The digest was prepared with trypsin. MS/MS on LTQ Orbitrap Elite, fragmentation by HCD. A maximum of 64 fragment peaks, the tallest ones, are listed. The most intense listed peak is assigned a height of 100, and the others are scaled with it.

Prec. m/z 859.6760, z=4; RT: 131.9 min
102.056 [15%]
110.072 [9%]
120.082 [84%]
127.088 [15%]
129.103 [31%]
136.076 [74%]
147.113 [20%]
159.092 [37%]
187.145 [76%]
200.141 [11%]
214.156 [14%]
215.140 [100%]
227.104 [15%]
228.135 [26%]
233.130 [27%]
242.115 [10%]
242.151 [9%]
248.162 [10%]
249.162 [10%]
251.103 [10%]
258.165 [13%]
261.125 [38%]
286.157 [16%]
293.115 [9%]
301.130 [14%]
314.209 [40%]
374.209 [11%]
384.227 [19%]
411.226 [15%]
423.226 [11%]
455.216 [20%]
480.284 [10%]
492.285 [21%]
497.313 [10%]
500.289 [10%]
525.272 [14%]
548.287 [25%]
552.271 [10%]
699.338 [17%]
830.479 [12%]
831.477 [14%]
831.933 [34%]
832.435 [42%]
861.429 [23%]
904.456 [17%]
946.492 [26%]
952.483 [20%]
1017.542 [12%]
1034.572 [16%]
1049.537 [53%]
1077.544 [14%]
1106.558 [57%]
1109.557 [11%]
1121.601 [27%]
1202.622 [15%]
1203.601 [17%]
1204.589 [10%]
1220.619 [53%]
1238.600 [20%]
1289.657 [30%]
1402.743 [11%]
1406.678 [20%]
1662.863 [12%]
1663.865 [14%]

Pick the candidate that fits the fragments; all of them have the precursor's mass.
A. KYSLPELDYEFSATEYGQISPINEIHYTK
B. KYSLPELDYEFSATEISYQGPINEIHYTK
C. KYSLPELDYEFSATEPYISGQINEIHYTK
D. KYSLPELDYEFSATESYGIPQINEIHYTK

Best fit: C
b and y ions matched in the spectrum: 13 for A, 13 for B, 15 for C and 13 for D.

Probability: 0.99
Ions assigned: y1 = 147.113 | y2 = 248.162 | y3 = 411.226 | y4 = 548.287 | y7 = 904.456 | y8 = 1017.542 | y10 = 1202.622 | y11 = 1289.657 | y12 = 1402.743 | y14 = 1662.863 | y14(2+) = 831.933 | b4 = 492.285 | b8 = 946.492 | b9 = 1109.557 | b10 = 1238.600 | y1-H2O = 129.103 | int(PYI) = 374.209 | int(PELD) = 455.216 | immonium E = 102.056 | immonium H = 110.072 | immonium F = 120.082 | immonium Y = 136.076 | y14(2+) 13C = 832.435 | y14 13C = 1663.865